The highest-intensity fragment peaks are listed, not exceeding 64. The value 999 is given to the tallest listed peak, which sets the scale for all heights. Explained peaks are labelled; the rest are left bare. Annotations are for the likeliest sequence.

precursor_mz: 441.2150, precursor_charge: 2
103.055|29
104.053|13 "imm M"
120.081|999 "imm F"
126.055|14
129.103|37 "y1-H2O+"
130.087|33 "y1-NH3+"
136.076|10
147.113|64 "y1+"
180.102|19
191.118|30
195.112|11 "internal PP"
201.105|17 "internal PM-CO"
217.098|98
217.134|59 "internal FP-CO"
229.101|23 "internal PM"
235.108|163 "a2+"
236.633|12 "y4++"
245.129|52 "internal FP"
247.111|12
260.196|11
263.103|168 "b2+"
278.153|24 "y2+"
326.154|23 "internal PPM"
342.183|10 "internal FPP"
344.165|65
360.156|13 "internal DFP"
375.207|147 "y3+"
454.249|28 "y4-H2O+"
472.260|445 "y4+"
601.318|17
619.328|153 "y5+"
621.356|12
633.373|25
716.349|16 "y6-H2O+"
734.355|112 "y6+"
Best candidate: FDFPPMK
Estimated probability: 0.99
Modified residues: none | Formula: C43H60N8O10S | Monoisotopic mass: 880.4153 Da | Error: +0.2 ppm | Share of listed intensity explained: 88% | Bond coverage: 6 of 6 | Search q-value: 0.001 | From protein: Lactoylglutathione lyase (GLO1, A0A1L1RZK1) | Residues: 57-63 | Organism: Gallus gallus | Observed mass: 880.415 Da

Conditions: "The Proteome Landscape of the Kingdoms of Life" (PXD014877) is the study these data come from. Recorded for this sample: organism: Gallus gallus; fraction: high-pH fraction 7. The digesting enzyme was trypsin. Which instrument and fragmentation? Q Exactive and HCD.